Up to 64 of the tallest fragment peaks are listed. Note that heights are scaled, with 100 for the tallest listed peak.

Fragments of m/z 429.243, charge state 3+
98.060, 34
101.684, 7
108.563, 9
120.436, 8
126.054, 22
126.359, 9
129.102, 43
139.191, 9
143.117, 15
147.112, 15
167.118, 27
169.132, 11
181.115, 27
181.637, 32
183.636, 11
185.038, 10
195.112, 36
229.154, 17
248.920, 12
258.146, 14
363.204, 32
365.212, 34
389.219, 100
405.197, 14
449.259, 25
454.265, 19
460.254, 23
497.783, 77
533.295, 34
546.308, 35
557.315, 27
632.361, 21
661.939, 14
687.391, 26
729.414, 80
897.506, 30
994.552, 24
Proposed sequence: PPPPPAPVKEEK
Posterior probability: 99%
Molecular formula: C60H96N14O17 | Calculated monoisotopic mass: 1284.7078 Da | Share of listed intensity explained: 72% | Neutral mass: 1284.707 Da | Order taken from the database: P5-A6
Peak annotations: 129.102 = y1-H2O | 147.112 = y1 | 167.118 = a2 | 195.112 = b2 | 258.146 = y2-H2O | 363.204 = internal PPPA | 365.212 = y6++ | 389.219 = b4 | 405.197 = y3 | 449.259 = y8++ | 454.265 = internal PVKE | 460.254 = internal PPPPA | 497.783 = y9++ | 533.295 = y4 | 546.308 = y10++ | 557.315 = b6 | 632.361 = y5 | 729.414 = y6 | 897.506 = y8 | 994.552 = y9

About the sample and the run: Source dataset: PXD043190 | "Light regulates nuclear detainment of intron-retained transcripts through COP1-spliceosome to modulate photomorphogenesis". organism=Arabidopsis thaliana. Digestion: trypsin. For these measurements the instrument was Orbitrap Fusion and fragmentation was done by HCD.